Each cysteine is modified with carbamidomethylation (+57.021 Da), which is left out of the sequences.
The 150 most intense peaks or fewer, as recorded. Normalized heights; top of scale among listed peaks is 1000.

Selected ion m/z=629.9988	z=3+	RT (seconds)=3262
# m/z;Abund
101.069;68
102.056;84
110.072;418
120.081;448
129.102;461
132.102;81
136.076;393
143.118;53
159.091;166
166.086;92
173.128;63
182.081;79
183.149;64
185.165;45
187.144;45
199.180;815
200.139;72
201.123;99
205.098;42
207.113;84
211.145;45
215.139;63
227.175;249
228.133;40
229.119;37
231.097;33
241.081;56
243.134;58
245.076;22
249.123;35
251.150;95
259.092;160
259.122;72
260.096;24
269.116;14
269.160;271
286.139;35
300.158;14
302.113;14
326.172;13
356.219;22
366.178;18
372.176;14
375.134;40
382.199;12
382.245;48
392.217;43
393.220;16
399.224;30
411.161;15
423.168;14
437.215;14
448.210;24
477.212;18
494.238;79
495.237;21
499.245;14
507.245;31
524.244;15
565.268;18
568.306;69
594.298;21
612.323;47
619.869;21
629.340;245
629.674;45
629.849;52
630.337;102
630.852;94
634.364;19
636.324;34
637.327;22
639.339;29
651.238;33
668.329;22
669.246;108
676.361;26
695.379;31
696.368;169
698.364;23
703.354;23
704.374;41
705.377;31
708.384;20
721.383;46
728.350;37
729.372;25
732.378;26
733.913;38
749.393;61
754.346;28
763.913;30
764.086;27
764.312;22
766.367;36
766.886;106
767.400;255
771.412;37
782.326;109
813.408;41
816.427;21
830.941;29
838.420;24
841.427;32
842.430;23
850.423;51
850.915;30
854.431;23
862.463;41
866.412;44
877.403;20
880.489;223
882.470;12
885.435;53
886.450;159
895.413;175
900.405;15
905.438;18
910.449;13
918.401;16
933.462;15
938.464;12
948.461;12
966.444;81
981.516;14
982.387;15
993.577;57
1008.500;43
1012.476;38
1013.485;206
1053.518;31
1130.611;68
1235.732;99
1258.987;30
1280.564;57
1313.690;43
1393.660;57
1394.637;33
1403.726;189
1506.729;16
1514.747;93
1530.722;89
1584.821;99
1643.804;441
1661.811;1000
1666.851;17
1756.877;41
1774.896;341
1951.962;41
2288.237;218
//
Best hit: IIEESGEHIIAGAGELHL
Estimated confidence: 99%
Modified residues: none; Error: +0.4 ppm; Share of listed intensity explained: 48%; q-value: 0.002; Protein: Elongation factor 2 (Eef2, P58252); Position in protein: 537-554; Order not shown by the fragments: S5-H8, G14-E15
Assignments:
- imm E, 102.06
- imm H, 110.07
- y(1)+, 132.10
- a(2)+, 199.18
- int. IE-CO, 215.14
- b(2)+, 227.18
- int. EE-CO, 231.10
- int. EE-H2O, 241.08
- int. IE, 243.13
- y(2)-H2O+, 251.15
- int. EE, 259.09
- int. EE iso1, 260.10
- y(2)+, 269.16
- b(3)+, 356.22
- int. IEE, 372.18
- y(3)+, 382.25
- int. SGEH, 411.16
- int. GEHI, 437.22
- b(8)++, 448.21
- y(5)+, 568.31
- y(6)+, 639.34
- y(7)+, 696.37
- y(8)-H2O+, 749.39
- y(15)++, 766.89
- y(8)+, 767.40
- b(8)-H2O+, 877.40
- y(9)+, 880.49
- b(8)+, 895.41
- y(10)+, 993.58
- b(9)+, 1008.50
- y(14)+, 1403.73
- b(15)+, 1506.73
- y(15)-H2O+, 1514.75
- y(16)-H2O+, 1643.80
- y(16)+, 1661.81
- b(17)+, 1756.88
- y(17)+, 1774.90

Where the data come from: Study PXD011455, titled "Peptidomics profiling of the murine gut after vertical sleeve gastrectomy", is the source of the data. The sample is from Mus musculus. Experimental condition: extract: 80% acetonitrile supernatant, HLB solid phase extraction, reduced and alkylated peptides. Enzyme field: none; sample not digested. MS instrument: Q Exactive.